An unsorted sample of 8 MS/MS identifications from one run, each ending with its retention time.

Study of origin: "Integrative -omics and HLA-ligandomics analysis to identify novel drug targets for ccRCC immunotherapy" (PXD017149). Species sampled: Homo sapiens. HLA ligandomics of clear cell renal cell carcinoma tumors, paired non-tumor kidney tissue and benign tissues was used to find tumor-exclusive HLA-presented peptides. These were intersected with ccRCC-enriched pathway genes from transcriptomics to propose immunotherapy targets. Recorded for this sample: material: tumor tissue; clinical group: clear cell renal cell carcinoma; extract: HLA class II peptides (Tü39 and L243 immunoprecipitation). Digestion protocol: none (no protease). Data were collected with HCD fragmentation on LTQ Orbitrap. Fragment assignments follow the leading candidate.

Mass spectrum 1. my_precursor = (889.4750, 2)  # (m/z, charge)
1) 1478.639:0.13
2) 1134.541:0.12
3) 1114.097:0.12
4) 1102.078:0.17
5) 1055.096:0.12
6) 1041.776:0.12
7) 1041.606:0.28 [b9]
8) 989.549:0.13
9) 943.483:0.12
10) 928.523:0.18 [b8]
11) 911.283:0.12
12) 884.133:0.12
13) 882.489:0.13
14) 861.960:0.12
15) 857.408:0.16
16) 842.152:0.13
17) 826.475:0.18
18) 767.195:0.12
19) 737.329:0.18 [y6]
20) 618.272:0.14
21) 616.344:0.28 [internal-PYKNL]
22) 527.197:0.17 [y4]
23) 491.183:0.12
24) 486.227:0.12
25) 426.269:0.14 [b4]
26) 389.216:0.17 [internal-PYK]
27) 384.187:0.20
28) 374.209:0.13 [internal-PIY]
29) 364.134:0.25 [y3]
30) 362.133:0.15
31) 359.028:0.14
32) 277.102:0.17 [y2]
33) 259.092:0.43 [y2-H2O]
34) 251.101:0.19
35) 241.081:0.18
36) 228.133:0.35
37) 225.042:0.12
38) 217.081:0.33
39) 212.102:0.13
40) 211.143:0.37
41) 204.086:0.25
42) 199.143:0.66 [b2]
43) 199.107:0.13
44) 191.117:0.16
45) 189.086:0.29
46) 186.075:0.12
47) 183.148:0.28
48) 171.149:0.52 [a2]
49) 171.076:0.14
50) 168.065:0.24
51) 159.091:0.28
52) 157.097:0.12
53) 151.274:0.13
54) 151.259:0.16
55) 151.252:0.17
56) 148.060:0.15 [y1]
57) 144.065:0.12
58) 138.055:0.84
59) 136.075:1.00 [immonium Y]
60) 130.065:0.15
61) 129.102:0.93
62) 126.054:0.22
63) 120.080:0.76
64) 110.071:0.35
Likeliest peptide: VVINPYKNLPIYSEE - 99%
Elution time: 65.0 minutes

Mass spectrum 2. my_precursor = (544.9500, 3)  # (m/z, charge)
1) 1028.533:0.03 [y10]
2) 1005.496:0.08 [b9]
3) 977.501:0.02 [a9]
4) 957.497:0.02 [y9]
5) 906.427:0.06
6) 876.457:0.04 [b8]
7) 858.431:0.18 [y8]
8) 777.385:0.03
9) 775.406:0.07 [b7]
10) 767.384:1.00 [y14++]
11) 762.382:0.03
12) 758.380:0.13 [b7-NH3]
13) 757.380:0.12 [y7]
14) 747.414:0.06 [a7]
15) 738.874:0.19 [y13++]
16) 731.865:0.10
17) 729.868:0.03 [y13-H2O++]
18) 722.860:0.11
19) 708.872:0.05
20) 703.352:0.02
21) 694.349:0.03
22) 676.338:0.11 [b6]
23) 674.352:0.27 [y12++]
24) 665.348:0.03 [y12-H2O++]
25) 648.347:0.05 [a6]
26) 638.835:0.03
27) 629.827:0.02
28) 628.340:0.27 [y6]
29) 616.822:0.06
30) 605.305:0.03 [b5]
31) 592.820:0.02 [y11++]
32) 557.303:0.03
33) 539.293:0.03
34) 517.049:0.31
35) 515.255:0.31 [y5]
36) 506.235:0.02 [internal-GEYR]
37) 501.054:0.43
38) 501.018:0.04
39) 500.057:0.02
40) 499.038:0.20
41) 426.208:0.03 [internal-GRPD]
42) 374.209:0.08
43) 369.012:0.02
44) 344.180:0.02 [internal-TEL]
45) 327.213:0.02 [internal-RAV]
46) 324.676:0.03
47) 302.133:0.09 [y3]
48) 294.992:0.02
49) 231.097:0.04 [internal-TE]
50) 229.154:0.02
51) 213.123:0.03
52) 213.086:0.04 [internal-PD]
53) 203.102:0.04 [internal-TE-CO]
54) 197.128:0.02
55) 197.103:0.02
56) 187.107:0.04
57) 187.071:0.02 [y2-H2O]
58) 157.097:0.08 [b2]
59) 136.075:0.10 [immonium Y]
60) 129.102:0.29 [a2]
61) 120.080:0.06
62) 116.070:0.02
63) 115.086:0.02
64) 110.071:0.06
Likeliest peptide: VGEYRAVTELGRPDA - 99%
Elution time: 41.1 minutes

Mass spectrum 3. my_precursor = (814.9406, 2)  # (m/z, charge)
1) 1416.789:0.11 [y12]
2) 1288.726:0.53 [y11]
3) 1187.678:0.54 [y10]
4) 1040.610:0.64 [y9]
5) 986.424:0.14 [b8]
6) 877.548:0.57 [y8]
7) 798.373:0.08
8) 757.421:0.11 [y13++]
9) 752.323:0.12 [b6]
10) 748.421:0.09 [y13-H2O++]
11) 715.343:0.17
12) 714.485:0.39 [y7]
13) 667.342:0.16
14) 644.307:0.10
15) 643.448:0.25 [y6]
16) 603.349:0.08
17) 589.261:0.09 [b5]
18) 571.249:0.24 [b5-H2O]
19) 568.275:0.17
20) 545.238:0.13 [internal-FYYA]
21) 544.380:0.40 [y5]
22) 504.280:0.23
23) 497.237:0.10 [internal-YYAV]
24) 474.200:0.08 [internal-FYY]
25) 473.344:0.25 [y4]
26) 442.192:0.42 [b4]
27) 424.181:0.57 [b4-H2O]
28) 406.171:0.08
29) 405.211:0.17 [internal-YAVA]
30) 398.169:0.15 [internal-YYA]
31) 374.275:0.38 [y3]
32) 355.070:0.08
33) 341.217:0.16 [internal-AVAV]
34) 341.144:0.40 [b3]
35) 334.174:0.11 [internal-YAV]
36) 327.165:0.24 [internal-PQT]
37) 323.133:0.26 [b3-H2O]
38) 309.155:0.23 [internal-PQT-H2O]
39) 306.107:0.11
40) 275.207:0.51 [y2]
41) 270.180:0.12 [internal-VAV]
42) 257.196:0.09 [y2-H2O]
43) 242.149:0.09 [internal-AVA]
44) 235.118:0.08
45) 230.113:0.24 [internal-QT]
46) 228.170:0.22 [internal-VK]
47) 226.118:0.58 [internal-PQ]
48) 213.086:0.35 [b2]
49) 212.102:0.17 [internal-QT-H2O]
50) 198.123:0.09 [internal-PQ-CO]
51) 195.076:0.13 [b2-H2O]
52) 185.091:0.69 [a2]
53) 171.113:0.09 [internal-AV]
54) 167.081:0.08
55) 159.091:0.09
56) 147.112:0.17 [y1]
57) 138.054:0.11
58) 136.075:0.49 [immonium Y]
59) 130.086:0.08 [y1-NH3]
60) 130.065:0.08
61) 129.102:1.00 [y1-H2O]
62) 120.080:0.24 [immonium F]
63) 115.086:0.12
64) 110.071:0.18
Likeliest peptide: DPQTFYYAVAVVKK - 99%
Elution time: 57.4 minutes

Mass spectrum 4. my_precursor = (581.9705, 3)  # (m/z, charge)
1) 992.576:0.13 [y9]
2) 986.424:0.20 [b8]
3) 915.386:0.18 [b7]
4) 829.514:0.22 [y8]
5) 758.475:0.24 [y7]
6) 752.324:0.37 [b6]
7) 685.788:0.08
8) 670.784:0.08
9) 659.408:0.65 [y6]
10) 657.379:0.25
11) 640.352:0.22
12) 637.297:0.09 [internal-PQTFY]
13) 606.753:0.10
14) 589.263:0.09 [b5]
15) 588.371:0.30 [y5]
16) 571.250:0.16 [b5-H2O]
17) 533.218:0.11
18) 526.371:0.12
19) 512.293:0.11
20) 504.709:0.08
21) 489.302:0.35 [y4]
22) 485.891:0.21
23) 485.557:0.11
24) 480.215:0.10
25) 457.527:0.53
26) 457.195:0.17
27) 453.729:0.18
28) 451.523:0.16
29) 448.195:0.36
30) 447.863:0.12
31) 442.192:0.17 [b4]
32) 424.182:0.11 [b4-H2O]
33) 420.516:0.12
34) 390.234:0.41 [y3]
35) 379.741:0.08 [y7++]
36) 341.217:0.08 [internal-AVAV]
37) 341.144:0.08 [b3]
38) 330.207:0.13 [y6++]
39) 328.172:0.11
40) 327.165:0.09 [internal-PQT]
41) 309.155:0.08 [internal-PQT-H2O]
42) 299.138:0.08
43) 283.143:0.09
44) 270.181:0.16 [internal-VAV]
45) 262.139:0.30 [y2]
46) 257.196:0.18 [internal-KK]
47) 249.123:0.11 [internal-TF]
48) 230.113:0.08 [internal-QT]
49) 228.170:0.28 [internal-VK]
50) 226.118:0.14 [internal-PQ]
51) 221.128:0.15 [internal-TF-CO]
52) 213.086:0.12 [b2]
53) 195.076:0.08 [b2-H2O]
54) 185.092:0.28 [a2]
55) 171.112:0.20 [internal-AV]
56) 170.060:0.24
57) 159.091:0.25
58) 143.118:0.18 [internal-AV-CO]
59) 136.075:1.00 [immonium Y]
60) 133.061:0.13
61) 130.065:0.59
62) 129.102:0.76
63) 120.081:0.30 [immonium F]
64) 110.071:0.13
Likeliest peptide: DPQTFYYAVAVVKKD - 98%
Elution time: 59.9 minutes

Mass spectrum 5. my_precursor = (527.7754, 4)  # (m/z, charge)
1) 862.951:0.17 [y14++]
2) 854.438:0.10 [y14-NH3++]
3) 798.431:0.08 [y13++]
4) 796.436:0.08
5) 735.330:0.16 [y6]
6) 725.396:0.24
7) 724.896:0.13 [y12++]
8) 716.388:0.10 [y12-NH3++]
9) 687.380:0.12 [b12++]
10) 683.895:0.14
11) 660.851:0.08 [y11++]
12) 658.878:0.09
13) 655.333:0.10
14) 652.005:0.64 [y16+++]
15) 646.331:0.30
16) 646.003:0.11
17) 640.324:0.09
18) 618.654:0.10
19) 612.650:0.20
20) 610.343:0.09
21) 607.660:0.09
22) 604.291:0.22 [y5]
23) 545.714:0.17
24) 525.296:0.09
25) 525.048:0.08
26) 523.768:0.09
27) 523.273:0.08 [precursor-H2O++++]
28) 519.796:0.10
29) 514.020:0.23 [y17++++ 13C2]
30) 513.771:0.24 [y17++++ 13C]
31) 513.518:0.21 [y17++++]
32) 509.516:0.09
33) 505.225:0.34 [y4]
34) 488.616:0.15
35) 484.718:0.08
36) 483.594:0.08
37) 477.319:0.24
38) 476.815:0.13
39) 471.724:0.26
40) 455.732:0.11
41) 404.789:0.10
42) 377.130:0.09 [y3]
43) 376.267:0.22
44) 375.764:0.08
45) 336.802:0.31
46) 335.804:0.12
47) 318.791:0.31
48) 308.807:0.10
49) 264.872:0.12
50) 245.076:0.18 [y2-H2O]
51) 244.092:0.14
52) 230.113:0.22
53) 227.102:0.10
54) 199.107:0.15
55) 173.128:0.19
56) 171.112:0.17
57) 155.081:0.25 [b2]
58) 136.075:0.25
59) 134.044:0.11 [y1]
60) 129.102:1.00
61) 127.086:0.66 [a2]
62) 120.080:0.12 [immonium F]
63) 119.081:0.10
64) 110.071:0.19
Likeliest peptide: GPTQEFKKRTTVMVKNED - 99%
Elution time: 27.9 minutes

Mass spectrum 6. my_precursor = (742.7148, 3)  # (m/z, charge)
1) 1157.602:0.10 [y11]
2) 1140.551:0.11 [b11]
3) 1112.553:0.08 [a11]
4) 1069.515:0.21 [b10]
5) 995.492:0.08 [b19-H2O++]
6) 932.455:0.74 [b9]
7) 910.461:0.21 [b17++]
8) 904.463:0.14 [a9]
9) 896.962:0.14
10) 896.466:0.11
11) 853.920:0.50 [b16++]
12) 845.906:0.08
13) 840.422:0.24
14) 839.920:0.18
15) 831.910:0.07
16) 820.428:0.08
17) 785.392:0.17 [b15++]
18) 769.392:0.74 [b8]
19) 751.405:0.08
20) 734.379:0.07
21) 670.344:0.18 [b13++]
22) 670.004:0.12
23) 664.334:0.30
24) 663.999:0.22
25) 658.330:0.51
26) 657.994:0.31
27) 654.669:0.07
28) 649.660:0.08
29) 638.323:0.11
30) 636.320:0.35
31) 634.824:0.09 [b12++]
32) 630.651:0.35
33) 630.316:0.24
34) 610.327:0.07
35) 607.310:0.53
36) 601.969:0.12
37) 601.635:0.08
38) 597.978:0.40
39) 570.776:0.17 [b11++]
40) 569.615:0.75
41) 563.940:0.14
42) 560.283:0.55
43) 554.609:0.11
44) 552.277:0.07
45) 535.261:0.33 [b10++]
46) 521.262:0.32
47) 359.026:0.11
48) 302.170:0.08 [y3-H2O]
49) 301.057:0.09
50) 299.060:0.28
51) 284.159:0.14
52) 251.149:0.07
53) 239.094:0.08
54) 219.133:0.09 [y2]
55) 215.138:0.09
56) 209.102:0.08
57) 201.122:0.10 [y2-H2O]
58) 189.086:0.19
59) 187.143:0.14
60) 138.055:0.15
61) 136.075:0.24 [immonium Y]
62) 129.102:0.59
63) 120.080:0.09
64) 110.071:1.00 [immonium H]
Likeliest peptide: NGGARLAEYHAKATEHLSTLS - 99%
Elution time: 35.2 minutes

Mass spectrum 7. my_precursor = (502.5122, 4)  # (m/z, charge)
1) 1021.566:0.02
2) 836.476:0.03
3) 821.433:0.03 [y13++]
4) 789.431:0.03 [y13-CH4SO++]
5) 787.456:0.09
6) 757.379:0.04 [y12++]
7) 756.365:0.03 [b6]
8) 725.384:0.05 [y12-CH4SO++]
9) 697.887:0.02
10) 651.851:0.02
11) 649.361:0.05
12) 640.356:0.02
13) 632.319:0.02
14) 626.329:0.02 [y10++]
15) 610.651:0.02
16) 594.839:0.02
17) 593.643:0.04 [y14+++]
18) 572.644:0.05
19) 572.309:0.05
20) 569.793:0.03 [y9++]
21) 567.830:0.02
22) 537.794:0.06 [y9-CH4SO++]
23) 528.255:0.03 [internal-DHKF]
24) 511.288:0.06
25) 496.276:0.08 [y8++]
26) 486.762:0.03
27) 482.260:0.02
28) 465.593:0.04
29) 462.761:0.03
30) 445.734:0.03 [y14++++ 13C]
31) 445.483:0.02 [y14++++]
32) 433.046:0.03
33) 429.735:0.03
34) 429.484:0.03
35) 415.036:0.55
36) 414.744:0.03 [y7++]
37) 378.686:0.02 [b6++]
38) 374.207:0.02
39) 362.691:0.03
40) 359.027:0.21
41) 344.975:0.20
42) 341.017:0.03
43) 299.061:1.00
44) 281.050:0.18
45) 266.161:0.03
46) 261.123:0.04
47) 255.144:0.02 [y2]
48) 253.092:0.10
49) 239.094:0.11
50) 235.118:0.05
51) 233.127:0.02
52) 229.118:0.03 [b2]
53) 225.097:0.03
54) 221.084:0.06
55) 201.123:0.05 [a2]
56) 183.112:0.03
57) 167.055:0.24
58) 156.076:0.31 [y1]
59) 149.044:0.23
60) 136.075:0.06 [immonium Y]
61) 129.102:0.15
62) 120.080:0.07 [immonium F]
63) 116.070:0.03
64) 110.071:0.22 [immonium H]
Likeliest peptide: LDHKFDLM[Oxidation]YAKRAFVH - 99%
Elution time: 43.5 minutes

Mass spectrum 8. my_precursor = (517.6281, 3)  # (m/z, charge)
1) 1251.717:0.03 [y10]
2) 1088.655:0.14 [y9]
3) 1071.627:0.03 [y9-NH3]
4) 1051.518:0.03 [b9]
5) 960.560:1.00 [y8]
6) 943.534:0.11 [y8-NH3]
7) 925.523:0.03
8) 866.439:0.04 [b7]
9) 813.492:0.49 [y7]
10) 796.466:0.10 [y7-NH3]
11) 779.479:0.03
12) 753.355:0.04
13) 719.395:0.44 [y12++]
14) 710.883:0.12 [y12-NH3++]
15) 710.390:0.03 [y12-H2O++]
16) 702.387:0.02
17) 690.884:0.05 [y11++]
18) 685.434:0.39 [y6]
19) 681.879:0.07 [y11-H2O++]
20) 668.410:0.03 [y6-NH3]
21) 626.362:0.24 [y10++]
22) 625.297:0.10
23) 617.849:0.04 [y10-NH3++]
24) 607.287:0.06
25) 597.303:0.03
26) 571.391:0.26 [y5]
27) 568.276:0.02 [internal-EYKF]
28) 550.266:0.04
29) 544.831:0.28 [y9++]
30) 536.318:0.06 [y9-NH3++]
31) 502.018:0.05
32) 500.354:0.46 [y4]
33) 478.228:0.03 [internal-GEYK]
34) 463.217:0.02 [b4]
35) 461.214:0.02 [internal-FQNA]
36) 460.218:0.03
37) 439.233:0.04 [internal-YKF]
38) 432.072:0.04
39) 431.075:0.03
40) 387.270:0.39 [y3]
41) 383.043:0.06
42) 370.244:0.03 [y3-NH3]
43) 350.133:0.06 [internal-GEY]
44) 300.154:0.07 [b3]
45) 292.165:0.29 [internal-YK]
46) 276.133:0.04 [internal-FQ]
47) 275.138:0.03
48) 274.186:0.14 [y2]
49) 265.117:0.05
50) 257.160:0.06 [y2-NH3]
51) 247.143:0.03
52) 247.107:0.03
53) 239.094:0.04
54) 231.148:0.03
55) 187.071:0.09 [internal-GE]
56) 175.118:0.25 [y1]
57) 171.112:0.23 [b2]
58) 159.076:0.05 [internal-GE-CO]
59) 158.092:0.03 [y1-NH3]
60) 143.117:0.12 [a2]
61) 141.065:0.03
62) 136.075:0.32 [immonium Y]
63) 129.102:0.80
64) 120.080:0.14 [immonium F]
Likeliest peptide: LGEYKFQNALLVR - 99%
Elution time: 54.2 minutes